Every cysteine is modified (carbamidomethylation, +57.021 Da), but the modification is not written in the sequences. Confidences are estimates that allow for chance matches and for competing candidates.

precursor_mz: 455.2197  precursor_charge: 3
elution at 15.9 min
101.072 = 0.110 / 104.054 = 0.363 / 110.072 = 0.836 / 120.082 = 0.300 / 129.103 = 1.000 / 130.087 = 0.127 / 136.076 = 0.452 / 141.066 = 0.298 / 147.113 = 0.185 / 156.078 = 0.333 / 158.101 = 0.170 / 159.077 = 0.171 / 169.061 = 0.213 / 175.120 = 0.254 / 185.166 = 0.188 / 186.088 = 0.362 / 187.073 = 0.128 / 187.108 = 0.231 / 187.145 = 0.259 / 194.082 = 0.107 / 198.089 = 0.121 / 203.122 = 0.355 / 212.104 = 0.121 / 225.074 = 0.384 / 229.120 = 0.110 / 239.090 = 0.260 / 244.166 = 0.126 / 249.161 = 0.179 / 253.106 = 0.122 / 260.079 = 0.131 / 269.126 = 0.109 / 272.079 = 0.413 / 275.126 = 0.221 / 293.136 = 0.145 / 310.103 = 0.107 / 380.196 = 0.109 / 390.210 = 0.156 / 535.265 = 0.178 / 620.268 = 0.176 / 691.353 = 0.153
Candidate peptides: {"MVDVGNKDDTNR": "90%"}
PTMs: none
Theoretical neutral mass: 1362.6198 Da
Mass error: +12.8 ppm
Bond coverage: 3 of 11
Organism: Kuenenia stuttgartiensis
Stretches of unproven order: M1-K7, T10-N11
What each peak is: 104.054 (imm(M)) | 203.122 (a2) | 175.120 (y1) | 620.268 (y5) | 390.210 (y3)

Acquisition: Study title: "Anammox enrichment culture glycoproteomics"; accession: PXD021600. The study covers Candidatus Kuenenia stuttgartensis and Candidatus Brocadia sapporoensis. For digestion, trypsin was used. Measured on Q Exactive (HCD).